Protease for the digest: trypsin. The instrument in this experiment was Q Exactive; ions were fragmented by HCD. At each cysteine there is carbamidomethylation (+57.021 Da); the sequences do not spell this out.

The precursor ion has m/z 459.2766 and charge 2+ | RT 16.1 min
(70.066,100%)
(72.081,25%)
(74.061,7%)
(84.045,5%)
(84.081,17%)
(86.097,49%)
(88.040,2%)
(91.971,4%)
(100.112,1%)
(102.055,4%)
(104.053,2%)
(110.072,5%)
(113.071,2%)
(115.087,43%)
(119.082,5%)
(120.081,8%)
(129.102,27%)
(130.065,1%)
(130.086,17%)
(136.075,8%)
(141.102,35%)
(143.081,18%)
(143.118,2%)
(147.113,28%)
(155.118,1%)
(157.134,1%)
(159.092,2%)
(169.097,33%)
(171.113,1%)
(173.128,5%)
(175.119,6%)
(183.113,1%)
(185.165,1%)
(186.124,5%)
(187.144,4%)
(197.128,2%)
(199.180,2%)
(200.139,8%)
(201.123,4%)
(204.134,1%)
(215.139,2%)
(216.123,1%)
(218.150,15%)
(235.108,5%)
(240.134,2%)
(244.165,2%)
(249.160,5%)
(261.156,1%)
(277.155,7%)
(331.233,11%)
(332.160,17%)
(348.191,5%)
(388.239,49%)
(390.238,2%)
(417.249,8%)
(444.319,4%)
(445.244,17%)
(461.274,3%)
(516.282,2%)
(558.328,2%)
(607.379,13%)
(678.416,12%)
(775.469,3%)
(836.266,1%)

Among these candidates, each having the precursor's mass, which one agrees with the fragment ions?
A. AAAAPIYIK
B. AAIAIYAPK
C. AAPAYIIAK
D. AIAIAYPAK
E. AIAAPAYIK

C. Compare the matched b and y ions: 4 for A, 5 for B, 10 for C, 2 for D and 1 for E.

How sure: 99%
Fragment ions: 147.113 -> y1; 218.150 -> y2; 331.233 -> y3; 444.319 -> y4; 607.379 -> y5; 678.416 -> y6; 775.469 -> y7; 388.239 -> y7++; 143.081 -> b2; 240.134 -> b3; 129.102 -> y1-H2O; 130.086 -> y1-NH3; 200.139 -> y2-H2O; 201.123 -> y2-NH3; 115.087 -> a2; 141.102 -> internal AP-CO; 169.097 -> internal AP; 235.108 -> internal AY; 249.160 -> internal YI-CO; 277.155 -> internal YI; 332.160 -> internal PAY; 348.191 -> internal AYI; 390.238 -> internal YII; 445.244 -> internal PAYI; 461.274 -> internal AYII; 558.328 -> internal PAYII; 70.066 -> immonium P; 84.081 -> immonium K-NH3; 86.097 -> immonium L/I; 136.075 -> immonium Y